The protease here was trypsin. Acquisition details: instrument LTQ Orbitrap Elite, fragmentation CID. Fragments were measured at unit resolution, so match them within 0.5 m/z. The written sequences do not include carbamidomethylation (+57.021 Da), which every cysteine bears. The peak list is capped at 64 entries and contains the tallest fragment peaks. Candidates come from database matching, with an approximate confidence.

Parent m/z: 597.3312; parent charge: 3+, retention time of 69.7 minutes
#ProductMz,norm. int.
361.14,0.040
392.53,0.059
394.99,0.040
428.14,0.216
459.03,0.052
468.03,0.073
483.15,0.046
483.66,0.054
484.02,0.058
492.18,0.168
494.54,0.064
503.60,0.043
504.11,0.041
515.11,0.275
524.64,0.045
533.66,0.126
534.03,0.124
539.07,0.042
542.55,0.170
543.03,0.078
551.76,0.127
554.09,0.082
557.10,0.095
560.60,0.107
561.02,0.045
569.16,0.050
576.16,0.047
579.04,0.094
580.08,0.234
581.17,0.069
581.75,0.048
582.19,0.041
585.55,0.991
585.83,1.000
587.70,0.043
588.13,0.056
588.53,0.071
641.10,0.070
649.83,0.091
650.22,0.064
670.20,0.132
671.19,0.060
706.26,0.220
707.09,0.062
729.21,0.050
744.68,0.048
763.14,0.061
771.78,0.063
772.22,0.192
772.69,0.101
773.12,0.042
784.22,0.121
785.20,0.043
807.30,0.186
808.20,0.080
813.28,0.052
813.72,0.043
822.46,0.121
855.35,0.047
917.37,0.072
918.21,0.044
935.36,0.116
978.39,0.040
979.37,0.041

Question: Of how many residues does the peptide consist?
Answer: It has 16 residues.

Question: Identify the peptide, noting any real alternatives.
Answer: RGELTINAQTITMLTK (confident, 99%)

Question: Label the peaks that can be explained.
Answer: 361.14 y3, 428.14 b8++ or a4, 492.18 y4, 503.60 y9++, 533.66 b10-H2O++, 542.55 b10++, 551.76 y10-H2O++, 557.10 b5, 560.60 y10++, 576.16 y5-NH3, 649.83 b12++, 670.20 b6, 671.19 b6 13C, 706.26 y6, 707.09 y6 13C, 772.22 b14++, 784.22 b7, 785.20 b7 13C, 807.30 y7, 808.20 y7 13C, 822.46 b15++, 855.35 b8, 935.36 y8

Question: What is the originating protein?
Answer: Lysine--tRNA ligase (lysS, A0A7M3E032, Rhizobium leguminosarum), residues 125 to 140; it is shared, with other genes numbering 1.

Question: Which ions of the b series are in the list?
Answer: b5, b6, b7, b8, b10, b12, b14 and b15.